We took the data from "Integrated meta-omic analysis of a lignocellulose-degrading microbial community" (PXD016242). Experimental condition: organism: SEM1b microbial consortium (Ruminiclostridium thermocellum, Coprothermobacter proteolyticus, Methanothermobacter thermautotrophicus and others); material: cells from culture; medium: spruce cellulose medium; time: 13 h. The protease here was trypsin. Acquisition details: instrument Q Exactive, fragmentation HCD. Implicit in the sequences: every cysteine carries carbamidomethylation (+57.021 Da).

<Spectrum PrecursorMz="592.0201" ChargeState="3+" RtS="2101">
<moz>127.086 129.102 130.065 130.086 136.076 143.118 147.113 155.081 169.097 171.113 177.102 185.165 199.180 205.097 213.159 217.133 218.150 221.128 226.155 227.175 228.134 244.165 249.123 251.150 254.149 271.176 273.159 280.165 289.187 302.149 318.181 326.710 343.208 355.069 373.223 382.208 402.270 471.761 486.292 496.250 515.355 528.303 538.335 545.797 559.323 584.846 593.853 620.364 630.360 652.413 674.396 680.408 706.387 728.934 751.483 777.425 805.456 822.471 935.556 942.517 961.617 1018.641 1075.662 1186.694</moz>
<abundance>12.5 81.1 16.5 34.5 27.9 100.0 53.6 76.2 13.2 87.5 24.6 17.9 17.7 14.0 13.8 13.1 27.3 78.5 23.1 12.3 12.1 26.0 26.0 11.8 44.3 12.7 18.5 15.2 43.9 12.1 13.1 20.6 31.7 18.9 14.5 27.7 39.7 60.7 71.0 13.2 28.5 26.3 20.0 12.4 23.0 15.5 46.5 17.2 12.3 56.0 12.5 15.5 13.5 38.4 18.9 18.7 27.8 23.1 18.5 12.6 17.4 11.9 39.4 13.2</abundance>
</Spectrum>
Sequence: AVFPGVQGGPLVHIIAAK
Confidence: very strong, 99%
Other candidates: none close
Elemental formula: C84H136N22O20; Monoisotopic mass: 1773.0301 Da; Precursor mass error: +4.7 ppm; Bond coverage: 13 of 17; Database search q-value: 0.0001; Protein match: Serine hydroxymethyltransferase (glyA, B5Y8G6); Precursor neutral mass: 1773.038 Da
Annotation: 143.118 [a2]; 171.113 [b2]; 129.102 [y1-18]; 155.081 [internal PG]; 486.292 [y15^3+]; 652.413 [y6]; 147.113 [y1]; 593.853 [y12-17^2+]; 254.149 [internal PGV]; 289.187 [y3]; 402.270 [y4]; 1075.662 [y11]; 728.934 [y15^2+]; 130.086 [y1-17]; 515.355 [y5]; 805.456 [b17-18^2+]; 382.208 [internal PGVQ]; 218.150 [y2]; 326.710 [y6^2+]; 538.335 [y11^2+]; 751.483 [y7]; 185.165 [internal LV-28]; 199.180 [internal II-28]; 961.617 [y9]; 680.408 [y14^2+]; 213.159 [internal LV]; 1186.694 [y12-17]; 496.250 [internal PGVQGG]; 318.181 [b3]; 271.176 [y3-18]; 127.086 [internal PG-28]; 227.175 [internal II]; 228.134 [internal VQ]; 302.149 [internal FPG]; 1018.641 [y10]; 251.150 [internal HI]